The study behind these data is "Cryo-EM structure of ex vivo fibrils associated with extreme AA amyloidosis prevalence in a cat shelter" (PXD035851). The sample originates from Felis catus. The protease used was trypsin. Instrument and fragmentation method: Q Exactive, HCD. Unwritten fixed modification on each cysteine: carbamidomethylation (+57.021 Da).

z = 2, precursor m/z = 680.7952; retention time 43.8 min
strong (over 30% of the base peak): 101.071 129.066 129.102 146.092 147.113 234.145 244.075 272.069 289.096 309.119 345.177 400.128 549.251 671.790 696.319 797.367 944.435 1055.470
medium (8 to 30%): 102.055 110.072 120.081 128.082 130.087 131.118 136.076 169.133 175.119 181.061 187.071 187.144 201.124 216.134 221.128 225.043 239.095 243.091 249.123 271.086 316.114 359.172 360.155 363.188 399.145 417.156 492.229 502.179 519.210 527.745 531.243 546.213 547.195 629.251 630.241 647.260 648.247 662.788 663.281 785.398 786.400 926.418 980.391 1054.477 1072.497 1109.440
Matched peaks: 147.113 is y1 +K, 234.145 is y2 +S, 363.188 is y3 +E, 492.229 is y4 +E, 549.251 is y5 +G, 696.319 is y6 +F, 797.367 is y7 +T, 944.435 is y8 +F, 1072.497 is y9 +Q, 289.096 is b2 +QC, 417.156 is b3 +Q, 129.102 is y1-H2O, 130.087 is y1-NH3, 216.134 is y2-H2O, 345.177 is y3-H2O, 531.243 is y5-H2O, 926.418 is y8-H2O, 1054.477 is y9-H2O, 1055.470 is y9-NH3, 527.745 is y9-H2O(2+), 271.086 is b2-H2O, 272.069 is b2-NH3, 399.145 is b3-H2O, 400.128 is b3-NH3, 546.213 is b4-H2O, 547.195 is b4-NH3, 647.260 is b5-H2O, 648.247 is b5-NH3, 980.391 is b8-H2O, 1109.440 is b9-H2O, 101.071 is a1, 671.790 is prec-H2O(2+), 187.071 is GE internal, 221.128 is FT-CO internal, 249.123 is FT internal, 316.114 is GEE internal, 102.055 is imm. E, 120.081 is imm. F
Best match: QCQFTFGEESK
Probability: 99%
Mods: only the fixed ones
Chemical formula: C58H85N15O21S
Calculated monoisotopic mass: 1359.5765 Da
Mass error: -0.5 ppm
Cleavages seen: 9 of 10
Source protein: Peptidase M12B domain-containing protein (ADAMTS1, A0ABI7Y8T2)
Position in protein: 490-500
Species: Felis catus
Measured neutral mass: 1359.576 Da